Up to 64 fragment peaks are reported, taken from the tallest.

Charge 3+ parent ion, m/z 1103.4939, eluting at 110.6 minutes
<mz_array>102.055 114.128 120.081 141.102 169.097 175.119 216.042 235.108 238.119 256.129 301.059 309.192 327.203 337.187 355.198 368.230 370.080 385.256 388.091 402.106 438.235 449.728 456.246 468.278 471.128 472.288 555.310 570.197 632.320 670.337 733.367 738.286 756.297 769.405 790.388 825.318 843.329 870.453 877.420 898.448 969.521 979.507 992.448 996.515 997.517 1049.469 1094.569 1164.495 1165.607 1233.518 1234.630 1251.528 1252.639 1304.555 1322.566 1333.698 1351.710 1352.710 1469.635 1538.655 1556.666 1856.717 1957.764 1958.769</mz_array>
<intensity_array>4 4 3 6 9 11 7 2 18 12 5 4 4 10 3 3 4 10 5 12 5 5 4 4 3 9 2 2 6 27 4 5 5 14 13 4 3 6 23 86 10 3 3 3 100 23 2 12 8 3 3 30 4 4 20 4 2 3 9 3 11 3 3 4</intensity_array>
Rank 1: [+304.2071]-YSDVEVPASVTGY[+79.9663]SFASDGDSGTC[+57.0215]SPLR (85%); or [+304.2071]-YSDVEVPASVT[+79.9663]GYSFASDGDSGTC[+57.0215]SPLR (10%); or [+304.2071]-YSDVEVPASVTGYS[+79.9663]FASDGDSGTC[+57.0215]SPLR (5%)
The peaks do not settle the modification site.
Mods: a TMTpro tag on the N-terminus, phosphorylation on Y13 and carbamidomethylation on C24
Elemental formula: C132[13C]7H212N33[15N]2O54PS
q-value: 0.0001
Species: Homo sapiens
Observed mass: 3307.460 Da
Stretches of unproven order: G12-Y13, P26-L27
Fragment assignments, taking the likeliest candidate:
  175.119 y1
  385.256 y3
  472.288 y4
  632.320 y5
  733.367 y6
  790.388 y7
  877.420 y8
  992.448 y9
  1049.469 y10
  1164.495 y11
  1251.528 y12
  1322.566 y13
  1469.635 y14
  1556.666 y15
  1856.717 y17
  1957.764 y18
  468.278 b1
  555.310 b2
  670.337 b3
  769.405 b4
  898.448 b5
  997.517 b6
  1094.569 b7
  1165.607 b8
  1252.639 b9
  1351.710 b10
  368.230 y3-NH3
  1233.518 y12-H2O
  1304.555 y13-H2O
  1538.655 y15-H2O
  979.507 b6-H2O
  1234.630 b9-H2O
  1333.698 b10-H2O
  870.453 a5
  969.521 a6
  141.102 int. PA-CO
  169.097 int. PA
  235.108 int. SF
  238.119 int. PAS-H2O
  256.129 int. PAS
  301.059 int. GY[+79.9663]
  355.198 int. VPAS
  370.080 int. GY[+79.9663]S-H2O
  388.091 int. GY[+79.9663]S
  402.106 int. TGY[+79.9663]
  456.246 int. PASVT
  102.055 imm. E
  120.081 imm. F
  216.042 imm. Y(ph)
  1352.710 b10 iso1
  1958.769 y18 iso1

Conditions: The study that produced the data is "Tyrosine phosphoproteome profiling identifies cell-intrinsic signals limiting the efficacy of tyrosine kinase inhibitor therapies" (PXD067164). This sample is of Homo sapiens origin. Sample conditions: material: cultured cancer cells; medium: RPMI-1640 with 10% FBS; extract: phosphotyrosine peptide immunoprecipitation then Fe-NTA enrichment. Proteolysis: trypsin. Measured on Orbitrap Exploris 480 (HCD).